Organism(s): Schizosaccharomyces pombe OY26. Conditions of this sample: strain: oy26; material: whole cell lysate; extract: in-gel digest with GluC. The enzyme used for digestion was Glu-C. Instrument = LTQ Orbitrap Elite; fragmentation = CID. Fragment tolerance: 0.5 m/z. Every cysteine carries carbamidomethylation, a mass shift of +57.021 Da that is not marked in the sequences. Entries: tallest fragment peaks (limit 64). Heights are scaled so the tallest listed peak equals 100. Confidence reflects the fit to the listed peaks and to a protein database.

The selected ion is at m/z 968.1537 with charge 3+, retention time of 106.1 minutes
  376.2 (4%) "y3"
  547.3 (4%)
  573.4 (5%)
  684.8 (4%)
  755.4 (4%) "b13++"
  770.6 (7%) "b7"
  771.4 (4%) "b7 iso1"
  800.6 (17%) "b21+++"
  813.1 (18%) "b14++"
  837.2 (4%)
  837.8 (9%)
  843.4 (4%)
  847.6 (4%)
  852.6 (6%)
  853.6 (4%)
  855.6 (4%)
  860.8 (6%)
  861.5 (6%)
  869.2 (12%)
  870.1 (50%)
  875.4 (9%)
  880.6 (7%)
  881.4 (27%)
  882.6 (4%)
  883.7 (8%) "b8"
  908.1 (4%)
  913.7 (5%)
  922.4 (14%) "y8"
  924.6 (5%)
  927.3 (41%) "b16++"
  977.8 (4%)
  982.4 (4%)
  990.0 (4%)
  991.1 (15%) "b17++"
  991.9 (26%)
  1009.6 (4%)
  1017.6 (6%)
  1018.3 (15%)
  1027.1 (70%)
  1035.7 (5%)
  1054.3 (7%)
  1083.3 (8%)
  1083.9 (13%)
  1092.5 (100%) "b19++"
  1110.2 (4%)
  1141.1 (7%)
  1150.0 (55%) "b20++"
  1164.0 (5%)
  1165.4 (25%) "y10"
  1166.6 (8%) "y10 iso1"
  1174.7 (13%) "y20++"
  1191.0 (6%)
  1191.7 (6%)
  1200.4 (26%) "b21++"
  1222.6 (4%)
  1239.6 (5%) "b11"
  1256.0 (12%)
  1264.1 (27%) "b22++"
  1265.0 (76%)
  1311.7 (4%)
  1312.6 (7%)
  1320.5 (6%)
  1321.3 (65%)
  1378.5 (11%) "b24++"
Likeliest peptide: SLLQLSKLQLDRNDIDQAMDTQIDE
Match confidence: 99%
Not ruled out: none in contention
Chemical formula: C121H204N34O46S; Precursor mass error: +0.1 ppm; Intensity explained: 42%; Cleavages seen: 14 of 24; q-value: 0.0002; From protein: Endocytosis protein end4 (end4, Q9P6L5); Location: 653-677; Species: Schizosaccharomyces pombe; Measured neutral mass: 2901.439 Da; Stretches of unproven order: S1-L5, S6-K7, Q9-D11, R12-N13, A18-M19, I23-D24